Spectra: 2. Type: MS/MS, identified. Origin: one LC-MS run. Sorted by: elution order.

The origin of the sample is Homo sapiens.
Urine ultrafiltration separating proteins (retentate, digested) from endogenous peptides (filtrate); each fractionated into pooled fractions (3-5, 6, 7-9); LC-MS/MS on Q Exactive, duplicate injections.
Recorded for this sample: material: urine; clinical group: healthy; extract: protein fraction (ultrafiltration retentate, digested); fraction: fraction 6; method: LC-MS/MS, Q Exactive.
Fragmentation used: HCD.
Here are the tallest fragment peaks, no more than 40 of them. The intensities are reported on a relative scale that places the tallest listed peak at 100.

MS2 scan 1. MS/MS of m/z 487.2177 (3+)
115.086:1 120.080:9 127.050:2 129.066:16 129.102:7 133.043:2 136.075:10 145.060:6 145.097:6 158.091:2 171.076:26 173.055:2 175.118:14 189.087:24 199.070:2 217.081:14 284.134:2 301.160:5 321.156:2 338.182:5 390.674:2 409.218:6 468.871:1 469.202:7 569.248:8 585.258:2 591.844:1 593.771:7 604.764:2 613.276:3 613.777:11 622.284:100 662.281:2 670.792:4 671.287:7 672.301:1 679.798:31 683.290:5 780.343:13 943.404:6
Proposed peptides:
  TN(deam)GSRYPNC(cam)AYR [99%]
Calculated mass: 1458.6310 Da
Mass error: +0.2 ppm
Bond coverage: 10 of 11
Peak labels: [(175.118, "y(1)"), (338.182, "y(2)"), (409.218, "y(3)"), (569.248, "y(4)"), (683.290, "y(5)"), (780.343, "y(6)"), (390.674, "y(6)++"), (943.404, "y(7)"), (593.771, "y(9)++"), (622.284, "y(10)++"), (679.798, "y(11)++"), (217.081, "b(2)"), (158.091, "y(1)-NH3"), (321.156, "y(2)-NH3"), (585.258, "y(9)-NH3++"), (613.276, "y(10)-H2O++"), (670.792, "y(11)-H2O++"), (671.287, "y(11)-NH3++"), (199.070, "b(2)-H2O"), (662.281, "b(6)-H2O"), (189.087, "a(2)"), (127.050, "GS-H2O internal"), (145.060, "GS internal"), (173.055, "N(deam)G internal"), (301.160, "GSR internal"), (133.043, "immonium C(cam)"), (136.075, "immonium Y")]

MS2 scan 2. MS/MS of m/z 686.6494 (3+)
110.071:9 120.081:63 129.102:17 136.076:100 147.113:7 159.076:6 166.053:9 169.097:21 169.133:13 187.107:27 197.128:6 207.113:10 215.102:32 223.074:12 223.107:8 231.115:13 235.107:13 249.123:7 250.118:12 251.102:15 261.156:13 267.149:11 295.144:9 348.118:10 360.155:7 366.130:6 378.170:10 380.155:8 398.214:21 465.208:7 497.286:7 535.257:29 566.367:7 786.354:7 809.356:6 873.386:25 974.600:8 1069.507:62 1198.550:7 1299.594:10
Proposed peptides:
  VDYSFFTEPVSC(cam)EVHNK [99%]
Calculated mass: 2056.9200 Da
Mass error: +3.1 ppm
Bond coverage: 10 of 16
Peak labels: [(147.113, "y(1)"), (261.156, "y(2)"), (398.214, "y(3)"), (497.286, "y(4)"), (786.354, "y(6)"), (873.386, "y(7)"), (1069.507, "y(9)"), (535.257, "y(9)++"), (1198.550, "y(10)"), (1299.594, "y(11)"), (215.102, "b(2)"), (129.102, "y(1)-H2O"), (360.155, "b(3)-H2O"), (187.107, "a(2)"), (169.133, "PV-CO internal"), (197.128, "PV internal"), (207.113, "SF-CO internal"), (223.107, "YS-CO internal"), (235.107, "SF internal"), (249.123, "FT internal"), (251.102, "YS internal"), (267.149, "FF-CO internal"), (295.144, "FF internal"), (348.118, "DYS-H2O internal"), (366.130, "DYS internal"), (110.071, "immonium H"), (120.081, "immonium F"), (136.076, "immonium Y")]